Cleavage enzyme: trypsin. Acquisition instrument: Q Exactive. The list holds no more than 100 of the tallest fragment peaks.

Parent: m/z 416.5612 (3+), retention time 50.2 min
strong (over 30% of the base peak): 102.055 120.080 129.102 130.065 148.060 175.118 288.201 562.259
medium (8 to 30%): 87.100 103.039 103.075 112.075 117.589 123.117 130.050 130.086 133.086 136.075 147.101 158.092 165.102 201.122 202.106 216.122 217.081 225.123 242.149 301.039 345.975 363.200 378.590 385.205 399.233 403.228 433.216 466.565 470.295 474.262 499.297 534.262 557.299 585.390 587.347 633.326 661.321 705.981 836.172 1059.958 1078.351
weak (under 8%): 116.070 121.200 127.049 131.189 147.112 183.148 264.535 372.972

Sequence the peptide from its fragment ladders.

The uncharged mass of the precursor at m/z 416.5612 (3+) is 1246.662 Da.

y ions: C-terminus first, starting mass water plus a proton (19.018):
y1 175.118: +156.100 = R
y2 288.201: +113.083 = L/I
y3 403.228: +115.027 = D
y4 474.262: +71.034 = A
y5 587.347: +113.085 = L/I
Delta mass, final y ion to intact peptide (MH+): 660.32 = an unassigned stretch

The b ions, taken from the N-terminus, build up from a proton (1.007):
b(n) 433.216: +432.209 = an unassigned stretch
b(n) 562.259: +129.043 = E
b(n) 661.321: +99.062 = V

Sequence with mass gaps: <gap 432.209>EVLADLR. Mass does not tell L from I, so L stands for either.

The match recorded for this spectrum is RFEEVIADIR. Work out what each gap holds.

- RFE: calculated 432.212, observed 432.209
Its calculated mass is 1246.667 Da, and the precursor gives 1246.662.

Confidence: 99%
Matched peaks: 102.055 imm(E) | 120.080 imm(F) | 158.092 y1-NH3 | 175.118 y1 | 288.201 y2 | 403.228 y3 | 433.216 b3 | 474.262 y4 | 534.262 a4 | 562.259 b4 | 587.347 y5 | 661.321 b5